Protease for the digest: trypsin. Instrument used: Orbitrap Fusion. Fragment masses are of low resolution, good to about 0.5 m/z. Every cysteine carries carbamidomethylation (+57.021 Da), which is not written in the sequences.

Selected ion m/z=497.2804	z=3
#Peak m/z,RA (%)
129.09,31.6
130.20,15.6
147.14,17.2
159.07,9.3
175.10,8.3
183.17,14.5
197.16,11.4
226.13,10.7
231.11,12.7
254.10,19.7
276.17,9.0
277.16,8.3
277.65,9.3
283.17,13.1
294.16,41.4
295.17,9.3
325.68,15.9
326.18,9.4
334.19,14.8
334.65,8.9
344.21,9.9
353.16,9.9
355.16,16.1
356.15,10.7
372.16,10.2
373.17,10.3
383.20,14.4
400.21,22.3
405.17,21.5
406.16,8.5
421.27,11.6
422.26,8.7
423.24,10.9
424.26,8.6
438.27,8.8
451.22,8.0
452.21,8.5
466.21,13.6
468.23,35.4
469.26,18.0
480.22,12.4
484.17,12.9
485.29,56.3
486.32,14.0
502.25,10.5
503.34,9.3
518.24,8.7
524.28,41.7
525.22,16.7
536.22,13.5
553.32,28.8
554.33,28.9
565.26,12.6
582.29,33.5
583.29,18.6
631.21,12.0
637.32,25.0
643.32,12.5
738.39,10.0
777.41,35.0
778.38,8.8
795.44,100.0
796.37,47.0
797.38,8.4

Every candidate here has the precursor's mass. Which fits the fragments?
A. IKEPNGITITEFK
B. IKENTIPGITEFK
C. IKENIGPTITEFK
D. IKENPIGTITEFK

D
Matched b and y ions: 9 for A, 9 for B, 9 for C and 11 for D.

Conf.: 0.99
Peak annotations:
147.14 y1
294.16 y2
423.24 y3
524.28 y4
637.32 y5
738.39 y6
795.44 y7
485.29 b4
582.29 b5
129.09 y1-H2O
276.17 y2-H2O
468.23 b4-NH3
554.33 a5
486.32 b4 isotope
525.22 y4 isotope
796.37 y7 isotope